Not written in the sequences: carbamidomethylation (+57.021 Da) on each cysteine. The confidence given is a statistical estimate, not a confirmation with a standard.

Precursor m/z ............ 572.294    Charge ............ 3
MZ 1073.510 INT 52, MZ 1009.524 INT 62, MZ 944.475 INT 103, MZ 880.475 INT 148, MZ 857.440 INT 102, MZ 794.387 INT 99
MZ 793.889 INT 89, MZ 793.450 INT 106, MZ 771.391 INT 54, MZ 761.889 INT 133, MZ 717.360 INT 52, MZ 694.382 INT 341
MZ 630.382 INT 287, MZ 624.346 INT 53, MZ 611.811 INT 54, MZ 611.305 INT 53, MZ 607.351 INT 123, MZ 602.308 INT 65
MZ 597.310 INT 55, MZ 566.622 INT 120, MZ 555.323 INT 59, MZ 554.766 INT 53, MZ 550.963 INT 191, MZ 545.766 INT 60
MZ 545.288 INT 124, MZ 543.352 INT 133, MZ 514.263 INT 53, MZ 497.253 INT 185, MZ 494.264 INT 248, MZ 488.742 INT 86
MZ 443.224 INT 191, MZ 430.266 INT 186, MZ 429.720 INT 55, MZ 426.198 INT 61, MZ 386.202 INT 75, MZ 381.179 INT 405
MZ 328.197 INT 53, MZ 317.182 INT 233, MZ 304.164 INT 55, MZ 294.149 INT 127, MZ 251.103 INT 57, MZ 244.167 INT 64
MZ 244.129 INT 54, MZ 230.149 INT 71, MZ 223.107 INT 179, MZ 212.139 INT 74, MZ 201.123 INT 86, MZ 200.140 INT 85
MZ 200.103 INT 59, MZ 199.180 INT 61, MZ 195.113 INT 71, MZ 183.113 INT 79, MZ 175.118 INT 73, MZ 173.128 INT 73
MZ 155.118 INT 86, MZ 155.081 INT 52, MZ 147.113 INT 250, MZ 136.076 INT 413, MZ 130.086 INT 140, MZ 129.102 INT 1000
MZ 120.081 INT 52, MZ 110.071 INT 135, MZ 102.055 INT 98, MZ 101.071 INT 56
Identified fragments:
m/z 147.11: y1 +K
m/z 294.15: y2 +M(ox)
m/z 381.18: y3 +S
m/z 494.26: y4 +I
m/z 607.35: y5 +L
m/z 694.38: y6 +S
m/z 857.44: y7 +Y
m/z 944.48: y8 +S
m/z 1073.51: y9 +E
m/z 793.89: y14^2
m/z 200.14: b2 +KA
m/z 328.20: b3 +Q
m/z 443.22: b4 +D
m/z 771.39: b7 +KAE
m/z 386.20: b7^2
m/z 429.72: b8^2 +S
m/z 554.77: b10^2 +YS
m/z 611.31: b11^2 +L
m/z 129.10: y1-H2O
m/z 130.09: y1-NH3
m/z 230.15: y2-CH4SO
m/z 317.18: y3-CH4SO
m/z 430.27: y4-CH4SO
m/z 543.35: y5-CH4SO
m/z 630.38: y6-CH4SO
m/z 793.45: y7-CH4SO
m/z 880.48: y8-CH4SO
m/z 1009.52: y9-CH4SO
m/z 761.89: y14-CH4SO^2
m/z 183.11: b2-NH3
m/z 426.20: b4-NH3
m/z 624.35: b6-H2O
m/z 545.77: b10-H2O^2
m/z 602.31: b11-H2O^2
m/z 550.96: precursor-CH4SO^3
m/z 566.62: precursor-NH3^3
m/z 173.13: int SL-CO
m/z 200.10: int AQ
m/z 201.12: int SL
m/z 223.11: int SY-CO
m/z 244.13: int DK
m/z 251.10: int SY
m/z 101.07: imm. Q
m/z 102.06: imm. E
m/z 136.08: imm. Y
m/z 611.81: b11^2 isotope
m/z 794.39: y14^2 isotope
Sequences that fit: {"KAQDKAESYSLISM(ox)K": 0.99}
Modifications: oxidation on M14
Formula: C73H123N19O26S
Theoretical neutral mass: 1713.8607 Da
Intensity explained: 84%
Species: Homo sapiens

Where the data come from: Biological source: Homo sapiens. Recorded for this sample: material: ejaculated spermatozoa. The enzyme used for digestion was trypsin. Ions fragmented via HCD.